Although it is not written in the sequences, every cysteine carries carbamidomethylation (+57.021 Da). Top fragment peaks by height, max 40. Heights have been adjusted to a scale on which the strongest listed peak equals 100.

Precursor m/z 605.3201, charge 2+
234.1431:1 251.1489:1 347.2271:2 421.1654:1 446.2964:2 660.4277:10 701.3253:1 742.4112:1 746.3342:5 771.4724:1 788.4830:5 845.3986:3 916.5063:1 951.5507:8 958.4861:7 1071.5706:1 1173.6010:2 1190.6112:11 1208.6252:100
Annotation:
234.1431  y(2)+
347.2271  y(3)+
446.2964  y(4)+
660.4277  y(5)+
788.4830  y(6)+
951.5507  y(7)+
746.3342  b(5)-H2O+
845.3986  b(6)-H2O+
958.4861  b(7)-H2O+
Best hit: EEYQK[hydroxyisobutyryl]VLSK, 0.90
Mods: hydroxyisobutyrylation on K5; Chemical formula: C54H88N12O19; Matched intensity: 26%; Backbone bonds with an ion: 6 of 8; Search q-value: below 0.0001; Protein: Mitochondrial peptide methionine sulfoxide reductase (Msra, Q9D6Y7); Measured neutral mass: 1208.626 Da

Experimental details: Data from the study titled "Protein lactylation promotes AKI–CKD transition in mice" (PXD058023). The analysed material came from Mus musculus. Sample conditions: material: kidney. The enzyme used for digestion was trypsin. Mass spectrometer used: timsTOF Pro. These are deconvoluted peaks, so an ion of higher charge, the precursor included, can appear at its 1+ m/z.